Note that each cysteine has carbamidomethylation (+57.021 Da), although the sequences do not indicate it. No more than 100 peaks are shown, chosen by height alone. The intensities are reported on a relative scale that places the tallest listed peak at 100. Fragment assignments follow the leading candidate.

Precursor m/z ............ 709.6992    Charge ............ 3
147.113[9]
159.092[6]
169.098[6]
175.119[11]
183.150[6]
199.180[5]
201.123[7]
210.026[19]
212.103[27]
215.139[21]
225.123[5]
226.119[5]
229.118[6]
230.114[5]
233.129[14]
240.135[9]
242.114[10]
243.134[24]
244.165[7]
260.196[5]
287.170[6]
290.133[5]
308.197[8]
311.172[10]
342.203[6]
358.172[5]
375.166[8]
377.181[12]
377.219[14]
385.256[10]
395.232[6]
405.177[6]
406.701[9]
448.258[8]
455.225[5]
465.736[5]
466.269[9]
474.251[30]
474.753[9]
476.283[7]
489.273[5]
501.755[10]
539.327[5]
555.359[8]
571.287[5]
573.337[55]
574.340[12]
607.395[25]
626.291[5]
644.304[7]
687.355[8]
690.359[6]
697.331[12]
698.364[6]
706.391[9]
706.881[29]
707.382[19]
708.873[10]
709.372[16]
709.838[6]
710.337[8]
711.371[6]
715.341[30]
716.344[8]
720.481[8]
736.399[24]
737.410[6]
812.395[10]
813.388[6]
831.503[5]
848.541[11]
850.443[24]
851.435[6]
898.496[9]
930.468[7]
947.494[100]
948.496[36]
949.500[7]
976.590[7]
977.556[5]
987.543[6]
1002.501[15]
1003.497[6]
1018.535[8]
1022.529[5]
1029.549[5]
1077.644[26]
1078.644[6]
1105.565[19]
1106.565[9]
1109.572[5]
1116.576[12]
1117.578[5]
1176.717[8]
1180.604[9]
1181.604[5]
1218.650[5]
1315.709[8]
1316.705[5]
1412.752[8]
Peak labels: 175.119 y1, 476.283 y4, 573.337 y5, 287.170 y5 2+, 736.399 y6, 850.443 y7, 947.494 y8, 474.251 y8 2+, 1018.535 y9, 1105.565 y10, 1218.650 y11, 1315.709 y12, 1412.752 y13, 706.881 y13 2+, 242.114 b3, 405.177 b4, 644.304 b7, 715.341 b8, 812.395 b9, 1022.529 b11, 1109.572 b12, 1180.604 b13, 930.468 y8-NH3, 465.736 y8-NH3 2+, 698.364 y13-NH3 2+, 626.291 b7-H2O, 697.331 b8-H2O, 377.181 a4, 169.098 internal PA, 201.123 internal LS, 212.103 internal PN, 215.139 internal TI, 240.135 internal PAA, 308.197 internal PPL, 311.172 internal PAAA, 375.166 internal PNY, 395.232 internal PPLS, 466.269 internal PPLSA, 571.287 internal PYPAAA, 474.753 y8 2+ 13C, 574.340 y5 13C, 707.382 y13 2+ 13C, 716.344 b8 13C, 948.496 y8 13C, 949.500 y8 13C2, 1106.565 y10 13C, 1181.604 b13 13C, 1316.705 y12 13C
Candidate: SGPYPAAAPPLSAPNYPTISR
How sure: 0.99
Could also be: none close
Monoisotopic mass: 2126.0797 Da
Bond coverage: 14 of 20
Protein match: Fibulin-5 (FBLN5, Q9UBX5)
Precursor neutral mass: 2126.076 Da

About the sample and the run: Sample species: Homo sapiens. Sample conditions: material: lung tissue; clinical group: lung adenocarcinoma tumor; method: nanoLC-MS/MS, Q Exactive Plus, data-dependent, label-free. Fragmented using HCD.